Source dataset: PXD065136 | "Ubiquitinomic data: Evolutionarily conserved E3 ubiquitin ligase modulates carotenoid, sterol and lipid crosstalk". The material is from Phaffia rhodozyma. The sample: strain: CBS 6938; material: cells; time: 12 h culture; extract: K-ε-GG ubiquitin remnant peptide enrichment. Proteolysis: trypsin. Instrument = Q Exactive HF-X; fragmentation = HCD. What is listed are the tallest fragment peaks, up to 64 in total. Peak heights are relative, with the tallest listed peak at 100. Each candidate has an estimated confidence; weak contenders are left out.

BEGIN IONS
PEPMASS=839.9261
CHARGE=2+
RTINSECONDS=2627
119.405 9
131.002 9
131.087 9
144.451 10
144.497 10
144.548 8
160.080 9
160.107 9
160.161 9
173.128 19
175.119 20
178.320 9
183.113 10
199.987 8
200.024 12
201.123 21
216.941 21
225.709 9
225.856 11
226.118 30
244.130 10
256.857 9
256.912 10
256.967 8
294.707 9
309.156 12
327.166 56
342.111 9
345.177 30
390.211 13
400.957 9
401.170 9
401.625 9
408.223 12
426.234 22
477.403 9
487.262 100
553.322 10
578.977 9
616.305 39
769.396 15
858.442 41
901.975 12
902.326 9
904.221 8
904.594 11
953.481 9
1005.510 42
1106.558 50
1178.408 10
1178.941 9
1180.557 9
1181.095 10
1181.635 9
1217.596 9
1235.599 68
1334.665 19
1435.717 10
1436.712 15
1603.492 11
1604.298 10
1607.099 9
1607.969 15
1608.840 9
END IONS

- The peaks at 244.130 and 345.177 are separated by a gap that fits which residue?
  The spacing of 101.047 matches threonine (T), whose residue mass is 101.048.

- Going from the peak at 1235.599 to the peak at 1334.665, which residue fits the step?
  A difference of 99.066 is observed; it matches valine (V), residue mass 99.068.

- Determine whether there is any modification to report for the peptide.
  Yes, it has a diglycine remnant of ubiquitin on K9.

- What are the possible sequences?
  GSVTVETFK[+114.0429]EPSQR
Confidence in the match: very strong

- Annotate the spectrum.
  173.128 int VT-CO, 175.119 y1, 183.113 int VT-H2O, 201.123 int VT, 226.118 b3-H2O, 244.130 b3, 327.166 b4-H2O, 345.177 b4, 390.211 y3, 426.234 b5-H2O, 487.262 y4, 616.305 y5, 858.442 y6, 1005.510 y7, 1106.558 y8, 1217.596 y9-H2O, 1235.599 y9, 1334.665 y10, 1435.717 y11, 1436.712 y11 isotope

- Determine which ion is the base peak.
  The ion observed at m/z 487.262 is y4. It represents the last 4 residues (PSQR), charge 1+.

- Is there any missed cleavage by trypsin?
  Missed sites: 0.

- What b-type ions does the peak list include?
  b3 and b4.